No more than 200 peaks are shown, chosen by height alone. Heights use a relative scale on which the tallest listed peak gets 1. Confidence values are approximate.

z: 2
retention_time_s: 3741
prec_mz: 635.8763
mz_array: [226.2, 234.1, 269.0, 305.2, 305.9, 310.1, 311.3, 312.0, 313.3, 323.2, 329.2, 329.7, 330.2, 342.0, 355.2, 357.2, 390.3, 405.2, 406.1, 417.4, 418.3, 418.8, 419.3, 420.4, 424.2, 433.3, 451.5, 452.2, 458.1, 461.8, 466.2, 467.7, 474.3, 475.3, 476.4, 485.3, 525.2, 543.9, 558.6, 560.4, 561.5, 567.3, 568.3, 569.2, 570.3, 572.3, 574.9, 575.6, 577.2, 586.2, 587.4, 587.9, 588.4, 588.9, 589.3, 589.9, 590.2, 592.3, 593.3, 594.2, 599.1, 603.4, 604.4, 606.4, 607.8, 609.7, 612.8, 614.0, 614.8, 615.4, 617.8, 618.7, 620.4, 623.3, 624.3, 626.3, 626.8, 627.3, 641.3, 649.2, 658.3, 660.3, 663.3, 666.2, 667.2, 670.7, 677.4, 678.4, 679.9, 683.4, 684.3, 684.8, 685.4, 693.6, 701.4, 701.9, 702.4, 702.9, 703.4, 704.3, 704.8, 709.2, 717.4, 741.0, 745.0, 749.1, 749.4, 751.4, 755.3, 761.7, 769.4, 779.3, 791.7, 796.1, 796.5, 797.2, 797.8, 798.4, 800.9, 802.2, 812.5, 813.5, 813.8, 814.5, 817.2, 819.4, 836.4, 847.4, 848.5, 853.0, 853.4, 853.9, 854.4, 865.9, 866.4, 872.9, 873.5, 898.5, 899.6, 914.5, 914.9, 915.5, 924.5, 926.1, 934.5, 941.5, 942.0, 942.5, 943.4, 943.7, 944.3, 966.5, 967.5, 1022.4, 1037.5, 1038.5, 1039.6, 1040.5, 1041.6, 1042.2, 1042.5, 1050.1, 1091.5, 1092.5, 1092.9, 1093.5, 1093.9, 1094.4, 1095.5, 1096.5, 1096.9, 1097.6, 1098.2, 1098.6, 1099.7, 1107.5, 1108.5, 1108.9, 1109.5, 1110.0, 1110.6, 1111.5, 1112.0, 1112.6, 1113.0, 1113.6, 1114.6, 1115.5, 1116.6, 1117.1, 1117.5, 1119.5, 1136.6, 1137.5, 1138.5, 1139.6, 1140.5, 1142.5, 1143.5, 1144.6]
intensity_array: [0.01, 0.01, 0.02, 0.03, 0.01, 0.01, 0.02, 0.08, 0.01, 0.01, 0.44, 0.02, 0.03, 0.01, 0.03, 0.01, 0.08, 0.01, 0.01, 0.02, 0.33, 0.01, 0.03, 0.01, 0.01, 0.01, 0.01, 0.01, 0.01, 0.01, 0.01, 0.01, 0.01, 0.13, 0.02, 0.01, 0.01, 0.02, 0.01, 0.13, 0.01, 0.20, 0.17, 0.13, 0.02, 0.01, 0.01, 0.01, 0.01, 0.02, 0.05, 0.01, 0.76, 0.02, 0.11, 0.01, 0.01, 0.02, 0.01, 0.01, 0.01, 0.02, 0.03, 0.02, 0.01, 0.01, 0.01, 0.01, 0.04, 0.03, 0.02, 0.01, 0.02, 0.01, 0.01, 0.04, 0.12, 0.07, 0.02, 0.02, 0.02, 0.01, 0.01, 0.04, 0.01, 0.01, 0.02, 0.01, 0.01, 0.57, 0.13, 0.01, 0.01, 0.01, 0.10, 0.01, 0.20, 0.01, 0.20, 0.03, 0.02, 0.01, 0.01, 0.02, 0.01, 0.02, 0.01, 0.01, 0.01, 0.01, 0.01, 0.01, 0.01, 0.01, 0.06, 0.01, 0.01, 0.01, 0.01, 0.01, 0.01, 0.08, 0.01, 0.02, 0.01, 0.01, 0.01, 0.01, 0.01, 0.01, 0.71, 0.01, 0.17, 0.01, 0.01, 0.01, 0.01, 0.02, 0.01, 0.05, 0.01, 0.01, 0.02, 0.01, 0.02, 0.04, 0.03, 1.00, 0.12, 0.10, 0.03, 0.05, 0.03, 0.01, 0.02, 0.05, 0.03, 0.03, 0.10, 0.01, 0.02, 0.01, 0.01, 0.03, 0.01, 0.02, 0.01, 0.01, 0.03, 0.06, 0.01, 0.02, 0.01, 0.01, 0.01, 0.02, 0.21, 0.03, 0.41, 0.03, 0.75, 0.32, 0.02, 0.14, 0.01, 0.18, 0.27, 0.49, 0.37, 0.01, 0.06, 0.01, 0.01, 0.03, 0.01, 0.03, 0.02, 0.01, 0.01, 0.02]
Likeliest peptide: [TMTpro]-LGLPQEPGR (secure, 99%)
Modifications: a TMTpro tag on the N-terminus; Error: +1.2 ppm; Bonds covered: 7 of 8; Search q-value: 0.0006
Peaks accounted for: 329.2 (y3), 390.3 (a1), 418.3 (b1), 475.3 (b2), 476.4 (b2 isotope), 560.4 (a3), 588.4 (b3), 626.8 (p-H2O++), 666.2 (y6-NH3), 667.2 (y6-NH3 isotope), 683.4 (y6), 684.3 (y6 isotope), 813.5 (b5), 853.4 (y8), 942.5 (b6), 943.4 (b6 isotope), 1039.6 (b7), 1096.5 (b8)

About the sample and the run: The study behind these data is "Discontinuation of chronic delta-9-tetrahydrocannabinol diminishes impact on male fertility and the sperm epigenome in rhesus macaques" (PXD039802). Source organism: Macaca mulatta. Conditions of this sample: run type: fraction series; material: seminal fluid; mixed conditions: pre-THC, moderate THC, heavy THC and post-discontinuation samples plus pooled reference. The sample was digested using trypsin. Instrument used: Orbitrap Fusion. Fragment tolerance: 0.5 m/z.